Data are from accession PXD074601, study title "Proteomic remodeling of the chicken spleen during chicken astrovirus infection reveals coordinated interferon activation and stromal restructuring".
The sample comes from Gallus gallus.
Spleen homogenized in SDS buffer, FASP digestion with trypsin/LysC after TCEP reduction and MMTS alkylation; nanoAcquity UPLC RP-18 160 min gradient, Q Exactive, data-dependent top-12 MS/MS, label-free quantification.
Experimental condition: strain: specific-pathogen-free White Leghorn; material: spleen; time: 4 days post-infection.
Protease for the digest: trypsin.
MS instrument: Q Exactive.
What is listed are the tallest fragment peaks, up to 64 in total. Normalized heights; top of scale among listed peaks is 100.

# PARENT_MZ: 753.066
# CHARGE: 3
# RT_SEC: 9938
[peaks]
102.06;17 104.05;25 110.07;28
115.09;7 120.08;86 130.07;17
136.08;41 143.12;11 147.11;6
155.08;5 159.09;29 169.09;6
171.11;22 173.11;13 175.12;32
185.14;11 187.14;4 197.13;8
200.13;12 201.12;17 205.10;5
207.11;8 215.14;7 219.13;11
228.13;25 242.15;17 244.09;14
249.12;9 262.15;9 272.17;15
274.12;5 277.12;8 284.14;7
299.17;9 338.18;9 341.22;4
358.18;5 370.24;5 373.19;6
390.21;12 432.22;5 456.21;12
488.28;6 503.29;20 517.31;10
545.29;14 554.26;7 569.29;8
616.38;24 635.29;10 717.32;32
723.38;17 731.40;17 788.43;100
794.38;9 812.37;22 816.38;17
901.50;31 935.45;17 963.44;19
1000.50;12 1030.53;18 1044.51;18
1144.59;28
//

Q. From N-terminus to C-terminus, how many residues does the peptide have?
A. Residues: 21.

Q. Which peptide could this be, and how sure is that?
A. VGIGAFPTEQINEIGDLLQSR
Certainty: 99%
Runners-up: none found

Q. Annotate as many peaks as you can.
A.
m/z 102.06: E immonium
m/z 120.08: F immonium
m/z 175.12: y1+
m/z 228.13: int GIG
m/z 242.15: int IGA
m/z 262.15: y2+
m/z 299.17: int GIGA
m/z 373.19: y3-NH3+
m/z 390.21: y3+
m/z 456.21: int PTEQ
m/z 503.29: y4+
m/z 569.29: int PTEQI
m/z 616.38: y5+
m/z 731.40: y6+
m/z 788.43: y7+
m/z 901.50: y8+
m/z 1000.50: b10+
m/z 1030.53: y9+
m/z 1144.59: y10+

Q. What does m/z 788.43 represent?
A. The peak at m/z 788.43 is the ion y7+, which here means the last 7 residues (GDLLQSR), charge 1+.

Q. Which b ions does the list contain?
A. b10.